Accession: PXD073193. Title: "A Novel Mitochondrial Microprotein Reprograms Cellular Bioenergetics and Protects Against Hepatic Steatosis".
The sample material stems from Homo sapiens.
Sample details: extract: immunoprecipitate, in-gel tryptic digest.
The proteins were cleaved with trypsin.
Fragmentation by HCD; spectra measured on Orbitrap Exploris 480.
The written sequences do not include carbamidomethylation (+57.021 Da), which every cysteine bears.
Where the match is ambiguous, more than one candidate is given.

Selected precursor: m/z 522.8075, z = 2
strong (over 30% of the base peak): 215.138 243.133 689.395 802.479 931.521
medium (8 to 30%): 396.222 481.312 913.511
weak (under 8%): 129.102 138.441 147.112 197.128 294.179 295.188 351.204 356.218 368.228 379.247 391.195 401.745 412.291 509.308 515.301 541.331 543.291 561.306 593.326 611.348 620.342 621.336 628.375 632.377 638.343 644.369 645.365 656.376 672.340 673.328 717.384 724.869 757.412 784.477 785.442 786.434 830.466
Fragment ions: y1 at 147.112; y2 at 294.179; y3 at 391.195; y5 at 561.306; y6 at 689.395; y7 at 802.479; y7^2 at 401.745; y8 at 931.521; b2 at 243.133; b3 at 356.218; b5 at 541.331; y1-H2O at 129.102; y5-H2O at 543.291; y7-H2O at 784.477; y7-NH3 at 785.442; y8-H2O at 913.511; a2 at 215.138; KGID[-18.0106] internal at 396.222; LKGI internal at 412.291
Possible identities:
1) IELKGID[-18.0106]FK (0.90)
Mods: dehydration on D7
Chemical formula: C50H81N11O13
Calculated monoisotopic mass: 1043.6015 Da
Mass error: -1.0 ppm
Backbone bonds with an ion: 8 of 8
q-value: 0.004
Protein match: Green fluorescent protein (GFP, P42212)
Location: 123-131
Precursor neutral mass: 1043.600 Da